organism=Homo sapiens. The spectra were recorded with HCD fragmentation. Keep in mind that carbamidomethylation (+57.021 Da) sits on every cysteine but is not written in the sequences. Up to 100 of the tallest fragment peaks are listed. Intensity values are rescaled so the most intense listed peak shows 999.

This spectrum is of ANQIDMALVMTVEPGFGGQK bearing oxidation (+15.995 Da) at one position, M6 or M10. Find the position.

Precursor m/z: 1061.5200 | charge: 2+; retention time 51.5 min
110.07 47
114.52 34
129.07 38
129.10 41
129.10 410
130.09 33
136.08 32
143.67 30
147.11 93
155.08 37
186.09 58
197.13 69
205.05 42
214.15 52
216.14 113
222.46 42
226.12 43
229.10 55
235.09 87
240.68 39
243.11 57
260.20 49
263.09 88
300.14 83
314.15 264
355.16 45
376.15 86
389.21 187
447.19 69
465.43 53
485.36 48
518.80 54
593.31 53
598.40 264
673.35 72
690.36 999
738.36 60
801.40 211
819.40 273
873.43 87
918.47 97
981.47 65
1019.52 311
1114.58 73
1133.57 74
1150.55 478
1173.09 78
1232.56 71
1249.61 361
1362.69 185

With the modification on M6 there is a fit to y11+ at 1150.55, y12+ at 1249.61 and y13+ at 1362.69; with it on M10 there is not. M6 is the site: ANQIDM(ox)ALVMTVEPGFGGQK.

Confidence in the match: very high
Fragment annotation: 129.10 -> y1-H2O+, 130.09 -> y1-NH3+, 147.11 -> y1+, 155.08 -> int PG, 186.09 -> b2+, 243.11 -> int NQ, 314.15 -> b3+, 376.15 -> int IDM(ox), 389.21 -> y4+, 447.19 -> int IDM(ox)A, 593.31 -> y6+, 673.35 -> y13-NH3++, 690.36 -> y7+, 801.40 -> y8-H2O+, 819.40 -> y8+, 873.43 -> b8+, 918.47 -> y9+, 1019.52 -> y10+, 1150.55 -> y11+, 1249.61 -> y12+, 1362.69 -> y13+